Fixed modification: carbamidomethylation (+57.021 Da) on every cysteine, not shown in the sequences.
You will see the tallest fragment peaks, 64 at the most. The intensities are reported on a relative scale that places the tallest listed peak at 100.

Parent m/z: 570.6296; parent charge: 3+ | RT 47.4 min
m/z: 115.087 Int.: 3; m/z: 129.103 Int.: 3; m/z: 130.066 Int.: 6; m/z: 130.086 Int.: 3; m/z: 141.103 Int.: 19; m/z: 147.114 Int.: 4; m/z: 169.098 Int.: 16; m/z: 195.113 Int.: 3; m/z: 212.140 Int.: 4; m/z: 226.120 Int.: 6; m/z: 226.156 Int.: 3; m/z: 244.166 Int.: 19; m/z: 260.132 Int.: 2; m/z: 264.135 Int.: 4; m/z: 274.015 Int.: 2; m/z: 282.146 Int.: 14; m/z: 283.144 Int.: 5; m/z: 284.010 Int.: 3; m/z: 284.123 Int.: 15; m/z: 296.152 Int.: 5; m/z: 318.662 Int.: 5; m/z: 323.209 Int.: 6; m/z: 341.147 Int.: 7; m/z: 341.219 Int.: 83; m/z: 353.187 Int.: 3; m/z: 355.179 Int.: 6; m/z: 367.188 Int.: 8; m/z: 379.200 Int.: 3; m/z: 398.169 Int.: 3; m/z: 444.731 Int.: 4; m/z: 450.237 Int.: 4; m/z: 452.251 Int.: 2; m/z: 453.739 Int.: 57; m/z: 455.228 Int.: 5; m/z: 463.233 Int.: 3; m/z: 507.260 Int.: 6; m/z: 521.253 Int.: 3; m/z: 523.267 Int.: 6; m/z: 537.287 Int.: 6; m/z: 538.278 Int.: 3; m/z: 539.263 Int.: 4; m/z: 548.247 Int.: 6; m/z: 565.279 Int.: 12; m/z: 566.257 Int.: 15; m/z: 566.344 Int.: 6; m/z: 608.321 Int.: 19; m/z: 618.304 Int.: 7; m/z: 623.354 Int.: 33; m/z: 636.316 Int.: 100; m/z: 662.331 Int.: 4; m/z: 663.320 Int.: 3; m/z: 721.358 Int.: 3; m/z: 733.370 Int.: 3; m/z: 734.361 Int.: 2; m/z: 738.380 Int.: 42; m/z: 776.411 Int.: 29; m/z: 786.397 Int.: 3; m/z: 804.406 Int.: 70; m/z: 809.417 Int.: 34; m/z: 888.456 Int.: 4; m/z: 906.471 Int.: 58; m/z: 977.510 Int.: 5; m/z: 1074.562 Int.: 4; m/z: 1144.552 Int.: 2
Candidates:
1) PPSPWAPAPADGPQPPK (99%)
PTMs: none; Theoretical neutral mass: 1708.8573 Da; Precursor mass error: +5.6 ppm; Bonds covered: 15 of 16; Protein: Signal peptide peptidase-like 2B (SPPL2B, Q8TCT7); Location: 509-525; Protein's organism: Homo sapiens; Residues whose order the peaks leave open: P13-Q14
Labelled peaks:
m/z 636.316: b6
m/z 341.219: y3
m/z 804.406: b8
m/z 906.471: y9
m/z 453.739: y9^2
m/z 738.380: y7
m/z 809.417: y8
m/z 623.354: y6
m/z 776.411: a8
m/z 608.321: a6
m/z 141.103: int(AP-28)
m/z 244.166: y2
m/z 169.098: int(AP)
m/z 284.123: int(PAD)
m/z 566.257: int(PADGPQ)
m/z 282.146: b3
m/z 565.279: b5
m/z 618.304: b6-18
m/z 341.147: int(PADG)
m/z 226.120: int(PQ)
m/z 355.179: int(PWA)
m/z 537.287: a5
m/z 323.209: y3-18
m/z 523.267: int(PWAPA)
m/z 977.510: y10
m/z 283.144: int(GPQ)
m/z 444.731: y9-18^2
m/z 539.263: int(PSPWA)
m/z 1074.562: y11
m/z 147.114: y1
m/z 264.135: b3-18
m/z 888.456: y9-18
m/z 786.397: b8-18
m/z 195.113: b2
m/z 721.358: y7-17
m/z 129.103: y1-18
m/z 538.278: y16^3
m/z 226.156: y2-18
m/z 398.169: int(DGPQ)
m/z 379.200: b4
m/z 130.086: y1-17
m/z 733.370: b7
m/z 452.251: y4-17
m/z 1144.552: b12

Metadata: Sample from Homo sapiens. The fragments were produced by HCD.